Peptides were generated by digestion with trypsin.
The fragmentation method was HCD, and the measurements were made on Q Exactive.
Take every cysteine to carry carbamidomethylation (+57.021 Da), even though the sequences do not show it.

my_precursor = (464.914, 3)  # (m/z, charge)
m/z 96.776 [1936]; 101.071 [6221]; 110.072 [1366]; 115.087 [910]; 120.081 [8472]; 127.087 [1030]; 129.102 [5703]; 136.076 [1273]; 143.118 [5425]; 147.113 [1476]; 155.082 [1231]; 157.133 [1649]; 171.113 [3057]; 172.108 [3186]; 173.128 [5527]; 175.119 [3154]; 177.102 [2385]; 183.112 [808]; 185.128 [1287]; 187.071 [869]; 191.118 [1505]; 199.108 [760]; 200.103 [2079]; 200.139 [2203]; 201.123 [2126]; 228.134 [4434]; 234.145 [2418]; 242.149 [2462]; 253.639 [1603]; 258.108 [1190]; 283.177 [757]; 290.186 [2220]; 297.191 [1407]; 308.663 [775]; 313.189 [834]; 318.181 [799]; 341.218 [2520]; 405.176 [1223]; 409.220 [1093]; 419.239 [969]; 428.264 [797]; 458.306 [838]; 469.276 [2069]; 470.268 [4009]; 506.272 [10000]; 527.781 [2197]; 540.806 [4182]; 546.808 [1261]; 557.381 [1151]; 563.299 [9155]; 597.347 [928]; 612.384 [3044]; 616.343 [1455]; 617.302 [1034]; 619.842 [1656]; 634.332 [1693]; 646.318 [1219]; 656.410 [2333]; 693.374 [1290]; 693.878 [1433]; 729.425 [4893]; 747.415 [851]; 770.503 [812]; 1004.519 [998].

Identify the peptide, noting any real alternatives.
AVAFGEALQPSFR, high

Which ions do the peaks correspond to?
y1 175.119
y3 409.220
y4 506.272
y4^2 253.639
y5 634.332
y6 747.415
y9 1004.519
b2 171.113
b3 242.149
b7 646.318
y5-17 617.302
y5-18^2 308.663
a2 143.118
int GEA 258.108
int ALQ 313.189
int VAF 318.181
int AFGE 405.176
immonium Q 101.071
immonium F 120.081

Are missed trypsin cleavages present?
It has none.